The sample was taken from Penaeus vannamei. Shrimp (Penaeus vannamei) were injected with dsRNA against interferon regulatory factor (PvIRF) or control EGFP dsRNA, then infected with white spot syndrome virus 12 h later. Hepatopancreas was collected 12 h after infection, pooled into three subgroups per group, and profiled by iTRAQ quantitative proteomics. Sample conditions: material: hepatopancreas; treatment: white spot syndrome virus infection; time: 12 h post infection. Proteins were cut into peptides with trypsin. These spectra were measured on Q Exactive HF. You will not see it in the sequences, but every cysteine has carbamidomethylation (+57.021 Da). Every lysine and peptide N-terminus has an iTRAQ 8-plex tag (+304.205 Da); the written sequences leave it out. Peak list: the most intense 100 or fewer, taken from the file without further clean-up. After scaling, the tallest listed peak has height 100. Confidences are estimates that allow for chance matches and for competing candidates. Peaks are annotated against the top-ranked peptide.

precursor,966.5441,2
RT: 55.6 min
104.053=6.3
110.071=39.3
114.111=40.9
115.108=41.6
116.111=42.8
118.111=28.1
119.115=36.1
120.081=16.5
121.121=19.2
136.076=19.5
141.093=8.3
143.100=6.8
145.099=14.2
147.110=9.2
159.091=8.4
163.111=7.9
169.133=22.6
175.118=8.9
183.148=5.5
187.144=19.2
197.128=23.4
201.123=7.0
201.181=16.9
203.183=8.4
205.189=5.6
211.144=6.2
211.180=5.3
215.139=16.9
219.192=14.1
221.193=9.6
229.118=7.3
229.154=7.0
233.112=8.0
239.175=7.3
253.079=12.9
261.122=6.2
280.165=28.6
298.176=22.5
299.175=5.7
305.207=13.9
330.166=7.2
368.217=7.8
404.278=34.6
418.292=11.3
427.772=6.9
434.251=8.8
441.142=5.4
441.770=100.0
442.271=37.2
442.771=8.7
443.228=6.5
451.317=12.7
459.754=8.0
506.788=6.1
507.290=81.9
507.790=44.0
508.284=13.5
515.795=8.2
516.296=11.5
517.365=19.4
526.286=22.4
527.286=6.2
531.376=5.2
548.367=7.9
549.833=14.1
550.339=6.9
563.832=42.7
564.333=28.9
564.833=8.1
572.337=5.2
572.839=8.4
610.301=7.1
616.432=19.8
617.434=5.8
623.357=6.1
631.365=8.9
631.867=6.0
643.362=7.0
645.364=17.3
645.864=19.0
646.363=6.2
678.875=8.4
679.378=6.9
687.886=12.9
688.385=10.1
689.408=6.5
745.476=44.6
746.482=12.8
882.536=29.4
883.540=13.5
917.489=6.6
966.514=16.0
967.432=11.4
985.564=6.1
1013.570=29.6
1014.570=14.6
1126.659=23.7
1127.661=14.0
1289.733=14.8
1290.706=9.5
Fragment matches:
| m/z | ion |
|---|---|
| 104.053 | imm M |
| 110.071 | imm H |
| 114.111 | reporter ion |
| 115.108 | reporter ion |
| 116.111 | reporter ion |
| 118.111 | reporter ion |
| 119.115 | reporter ion |
| 121.121 | reporter ion |
| 136.076 | imm Y |
| 233.112 | y2 |
| 280.165 | internal-PVT-H2O |
| 298.176 | internal-PVT |
| 330.166 | internal-TLD |
| 404.278 | b1 |
| 517.365 | b2 |
| 526.286 | internal-PVTLD |
| 527.286 | internal-PVTLD M+1 |
| 563.832 | b7^2+ |
| 564.333 | b7^2+ M+1 |
| 564.833 | b7^2+ M+2 |
| 616.432 | b3 |
| 617.434 | b3 M+1 |
| 643.362 | y6 |
| 645.364 | b8^2+ |
| 645.864 | b8^2+ M+1 |
| 646.363 | b8^2+ M+2 |
| 745.476 | b4 |
| 746.482 | b4 M+1 |
| 882.536 | b5 |
| 883.540 | b5 M+1 |
| 1013.570 | b6 |
| 1014.570 | b6 M+1 |
| 1126.659 | b7 |
| 1127.661 | b7 M+1 |
| 1289.733 | b8 |
Match: VIVEHMIYPVTLDV - firm, 99%
PTMs: only the fixed ones
Chemical formula: C83[13C]7H146N19[15N]O24S
Calculated monoisotopic mass: 1931.0745 Da
Mass error: -0.4 ppm
Matched intensity: 48%
Backbone bonds with an ion: 9 of 13
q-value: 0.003
Neutral mass: 1931.074 Da
Peptide ends: one end was not made by the enzyme